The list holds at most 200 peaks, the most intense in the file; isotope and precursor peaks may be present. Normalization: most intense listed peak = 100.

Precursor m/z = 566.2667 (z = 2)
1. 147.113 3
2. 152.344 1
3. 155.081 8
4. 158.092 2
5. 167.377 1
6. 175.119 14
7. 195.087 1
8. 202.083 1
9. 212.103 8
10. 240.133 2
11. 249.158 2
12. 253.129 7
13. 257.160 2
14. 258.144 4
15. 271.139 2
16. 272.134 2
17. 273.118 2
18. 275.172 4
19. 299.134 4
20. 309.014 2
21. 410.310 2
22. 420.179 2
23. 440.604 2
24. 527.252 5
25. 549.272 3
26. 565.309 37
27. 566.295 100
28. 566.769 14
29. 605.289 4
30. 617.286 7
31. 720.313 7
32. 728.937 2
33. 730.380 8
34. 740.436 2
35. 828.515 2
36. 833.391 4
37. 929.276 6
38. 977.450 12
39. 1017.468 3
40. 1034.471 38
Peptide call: PGGSLDNSEQK [confident, 99%]
Formula: C45H74N14O20 | Monoisotopic mass: 1130.5204 Da | Precursor mass error: -1.4 ppm | Share of listed intensity explained: 32% | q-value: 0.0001 | Protein match: Mitochondrial import inner membrane translocase subunit Tim13 (TIMM13, Q9Y5L4) | Neutral mass: 1130.519 Da | Order taken from the database: N7-E9
Annotated peaks:
- y1+, 147.113
- b2+, 155.081
- int(NS), 202.083
- b3+, 212.103
- y2-H2O+, 257.160
- y2-NH3+, 258.144
- a4+, 271.139
- y2+, 275.172
- b4+, 299.134
- b6+, 527.252
- y5+, 605.289
- y6+, 720.313
- y7+, 833.391
- y9+, 977.450
- y10+, 1034.471

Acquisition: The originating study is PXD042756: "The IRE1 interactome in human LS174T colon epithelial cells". The material is from Homo sapiens. Sample conditions: strain: LS174T; material: colon epithelial cell line. Proteins were digested with trypsin. The instrument used was Q Exactive. The peak lists were processed by MaxQuant, which moves fragments of known charge to their 1+ m/z.